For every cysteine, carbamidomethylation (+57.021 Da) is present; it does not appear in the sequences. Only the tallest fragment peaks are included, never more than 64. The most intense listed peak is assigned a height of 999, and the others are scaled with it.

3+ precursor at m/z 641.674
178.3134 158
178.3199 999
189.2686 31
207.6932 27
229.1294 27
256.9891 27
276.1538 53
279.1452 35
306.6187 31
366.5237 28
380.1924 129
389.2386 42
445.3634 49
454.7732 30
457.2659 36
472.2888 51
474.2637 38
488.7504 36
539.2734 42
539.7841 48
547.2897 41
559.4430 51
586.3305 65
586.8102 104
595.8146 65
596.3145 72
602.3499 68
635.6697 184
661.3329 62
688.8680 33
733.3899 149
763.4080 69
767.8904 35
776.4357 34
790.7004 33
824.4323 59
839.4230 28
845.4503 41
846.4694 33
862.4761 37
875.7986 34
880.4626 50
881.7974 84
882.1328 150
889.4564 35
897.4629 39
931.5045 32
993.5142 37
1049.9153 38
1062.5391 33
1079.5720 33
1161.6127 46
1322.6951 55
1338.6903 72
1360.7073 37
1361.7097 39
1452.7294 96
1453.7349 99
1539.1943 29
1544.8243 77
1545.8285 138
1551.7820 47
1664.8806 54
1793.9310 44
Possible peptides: {"FNTAIAQVMTLMNVLEK": "99%"}
Molecular formula: C85H143N21O25S2; Calculated monoisotopic mass: 1922.0005 Da; Share of listed intensity explained: 43%; Bonds covered: 14 of 16
Interpreted peaks: y2 (276.1538), c2 (279.1452), c3 (380.1924), y3 (389.2386), z4 (472.2888), y8^2 (474.2637), y9^2 (539.7841), b5 (547.2897), z5 (586.3305), y5 (602.3499), p-H2O^3 (635.6697), y12^2 (688.8680), y6 (733.3899), c7 (763.4080), b8 (845.4503), y7 (846.4694), c8 (862.4761), z16^2 (880.4626), z8 (931.5045), c9 (993.5142), z9 (1062.5391), z10 (1161.6127), c12 (1338.6903), z12 (1360.7073), z12+H (1361.7097), c13 (1452.7294), c13 isotope (1453.7349), z14 (1544.8243), z14+H (1545.8285), c15 (1664.8806), c16 (1793.9310)

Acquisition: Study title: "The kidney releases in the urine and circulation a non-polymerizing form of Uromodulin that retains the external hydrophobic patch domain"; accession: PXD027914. Recorded for this sample: organism: Homo sapiens; method: Orbitrap Fusion Lumos, trypsin digest, EThcD. The peptides come from proteins digested with trypsin. The experiment used EThcD for fragmentation.